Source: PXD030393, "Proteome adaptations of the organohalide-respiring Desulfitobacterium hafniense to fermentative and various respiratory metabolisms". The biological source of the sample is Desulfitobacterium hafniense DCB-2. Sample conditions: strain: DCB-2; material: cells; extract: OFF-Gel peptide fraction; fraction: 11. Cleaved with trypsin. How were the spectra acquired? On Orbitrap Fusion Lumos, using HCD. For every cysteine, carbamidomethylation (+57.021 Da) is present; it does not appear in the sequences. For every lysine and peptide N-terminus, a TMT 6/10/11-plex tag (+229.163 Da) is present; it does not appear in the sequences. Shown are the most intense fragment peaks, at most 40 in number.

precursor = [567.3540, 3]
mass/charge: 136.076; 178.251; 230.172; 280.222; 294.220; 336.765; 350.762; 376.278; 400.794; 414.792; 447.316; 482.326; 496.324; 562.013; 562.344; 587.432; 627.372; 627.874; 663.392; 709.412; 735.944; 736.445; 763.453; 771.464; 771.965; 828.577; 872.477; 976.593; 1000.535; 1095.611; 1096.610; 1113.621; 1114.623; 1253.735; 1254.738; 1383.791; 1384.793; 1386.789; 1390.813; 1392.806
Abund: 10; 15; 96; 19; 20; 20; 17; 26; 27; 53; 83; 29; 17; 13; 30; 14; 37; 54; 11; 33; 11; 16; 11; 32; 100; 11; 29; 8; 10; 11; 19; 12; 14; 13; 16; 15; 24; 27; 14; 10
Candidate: KLQYFDAK
Estimated probability: 99%
PTMs: only the fixed ones; Molecular formula: C72[13C]12H133N14[15N]3O19; Precursor error: +7.3 ppm; Protein: Transcriptional regulator, TetR family (Dhaf_4675, B8FXS1); Location: 71-78; Residues whose order the peaks leave open: none
Fragment assignments:
376.278 → y1
447.316 → y2
562.344 → y3
709.412 → y4
872.477 → y5
1000.535 → y6
1113.621 → y7
587.432 → b1
294.220 → b1^2
350.762 → b2^2
828.577 → b3
414.792 → b3^2
496.324 → b4^2
1253.735 → b6
627.372 → b6^2
1095.611 → y7-H2O
136.076 → imm Y
230.172 → tag ion
627.874 → b6^2 13C
1114.623 → y7 13C
1254.738 → b6 13C